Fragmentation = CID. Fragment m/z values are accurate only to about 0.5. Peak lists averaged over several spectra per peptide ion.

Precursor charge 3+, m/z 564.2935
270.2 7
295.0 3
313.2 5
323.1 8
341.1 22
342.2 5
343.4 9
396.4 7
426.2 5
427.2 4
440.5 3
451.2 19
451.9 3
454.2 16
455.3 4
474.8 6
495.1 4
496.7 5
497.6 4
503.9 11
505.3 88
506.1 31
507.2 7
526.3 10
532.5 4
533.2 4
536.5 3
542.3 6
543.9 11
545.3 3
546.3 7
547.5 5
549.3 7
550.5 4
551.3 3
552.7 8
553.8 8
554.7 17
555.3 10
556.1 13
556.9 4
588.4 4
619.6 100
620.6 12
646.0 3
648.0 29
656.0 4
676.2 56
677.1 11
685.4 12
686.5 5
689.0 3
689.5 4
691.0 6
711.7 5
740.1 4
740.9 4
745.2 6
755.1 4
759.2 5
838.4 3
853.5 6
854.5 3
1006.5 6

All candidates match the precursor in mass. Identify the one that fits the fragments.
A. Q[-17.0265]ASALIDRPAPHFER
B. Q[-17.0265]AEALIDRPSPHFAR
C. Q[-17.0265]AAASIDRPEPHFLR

A (Q[-17.0265]ASALIDRPAPHFER).

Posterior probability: 99%
Assignments:
y3: 451.2
y4: 588.4
y5: 685.4
y5²⁺: 343.4
y7: 853.5
y8²⁺: 505.3
y10²⁺: 619.6
y11²⁺: 676.2
y13²⁺: 755.1
b3: 270.2
b4: 341.1
b5: 454.2
b8: 838.4
b10: 1006.5
b11²⁺: 552.7
b4-H2O: 323.1
b6-H2O: 549.3
b10²⁺ or y13³⁺: 503.9
b5+i: 455.3
y5+i: 686.5
y7+i: 854.5